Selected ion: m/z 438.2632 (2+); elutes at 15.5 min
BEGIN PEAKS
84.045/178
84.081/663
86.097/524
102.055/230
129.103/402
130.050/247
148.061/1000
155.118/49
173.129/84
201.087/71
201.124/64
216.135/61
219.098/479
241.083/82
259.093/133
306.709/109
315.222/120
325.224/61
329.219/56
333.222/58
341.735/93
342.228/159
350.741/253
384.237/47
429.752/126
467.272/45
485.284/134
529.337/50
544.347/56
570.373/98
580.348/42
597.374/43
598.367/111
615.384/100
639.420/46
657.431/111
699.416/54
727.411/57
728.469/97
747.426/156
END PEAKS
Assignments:
148.061  y1
219.098  y2
747.426  y7
216.135  b2
544.347  b5
657.431  b6
329.219  b6^2+
728.469  b7
130.050  y1-18
201.087  y2-18
639.420  b6-18
429.752  p-17^2+
173.129  internal-LS-28
201.124  internal-LS
84.045  E-18 immonium
84.081  K-17 immonium
86.097  L/I immonium
102.055  E immonium
Best candidate: KSKLSLAE (99%)
Mods: none
Elemental formula: C38H70N10O13
Calculated monoisotopic mass: 874.5124 Da
Precursor error: -0.6 ppm
Matched intensity: 65%
Source protein: U3 small nucleolar ribonucleoprotein protein MPP10 (MPHOSPH10, O00566)
Organism: Homo sapiens
Measured neutral mass: 874.512 Da

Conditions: Species: Homo sapiens. The digestion used Glu-C. How were the spectra acquired? On Orbitrap Fusion Lumos, using HCD.